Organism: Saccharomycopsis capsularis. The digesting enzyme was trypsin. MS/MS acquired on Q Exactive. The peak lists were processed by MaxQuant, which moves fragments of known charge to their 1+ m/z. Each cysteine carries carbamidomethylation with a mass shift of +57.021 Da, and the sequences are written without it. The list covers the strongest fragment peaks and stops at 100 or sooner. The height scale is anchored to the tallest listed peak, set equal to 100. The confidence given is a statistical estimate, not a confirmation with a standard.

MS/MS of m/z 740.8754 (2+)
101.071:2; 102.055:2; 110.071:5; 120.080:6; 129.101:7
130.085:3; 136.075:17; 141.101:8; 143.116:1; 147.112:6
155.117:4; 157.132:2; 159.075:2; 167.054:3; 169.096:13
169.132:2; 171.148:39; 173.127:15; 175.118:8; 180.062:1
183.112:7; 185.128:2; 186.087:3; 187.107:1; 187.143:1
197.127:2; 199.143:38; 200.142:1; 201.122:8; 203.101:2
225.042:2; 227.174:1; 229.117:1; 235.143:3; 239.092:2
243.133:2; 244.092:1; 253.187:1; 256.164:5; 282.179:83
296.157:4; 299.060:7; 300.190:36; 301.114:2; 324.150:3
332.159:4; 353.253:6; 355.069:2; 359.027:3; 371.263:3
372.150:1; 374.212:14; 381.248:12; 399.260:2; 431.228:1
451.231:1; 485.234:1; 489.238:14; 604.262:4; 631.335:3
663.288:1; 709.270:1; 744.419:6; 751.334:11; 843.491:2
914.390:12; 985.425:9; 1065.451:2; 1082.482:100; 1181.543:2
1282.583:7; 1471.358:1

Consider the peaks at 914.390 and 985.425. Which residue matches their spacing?
The gap equals 71.035 and corresponds to alanine (A), which has a residue mass of 71.037.

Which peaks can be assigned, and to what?
175.118: y1 +R; 374.212: y3 +AQ; 489.238: y4 +D; 604.262: y5 +D; 751.334: y6 +F; 914.390: y7 +Y; 985.425: y8 +A; 1082.482: y9 +P; 1181.543: y10 +V; 1282.583: y11 +T; 199.143: b2 +VV; 300.190: b3 +T; 399.260: b4 +V; 1065.451: y9-NH3; 282.179: b3-H2O; 381.248: b4-H2O; 171.148: a2; 371.263: a4; 141.101: internal PA-CO; 169.096: internal PA; 169.132: internal VP-CO; 173.127: internal VT-CO; 183.112: internal VT-H2O; 197.127: internal VP; 201.122: internal VT; 332.159: internal PAY; 431.228: internal VPAY; 101.071: immonium Q; 120.080: immonium F; 136.075: immonium Y

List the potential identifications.
VVTVPAYFDDAQR
Match confidence: confident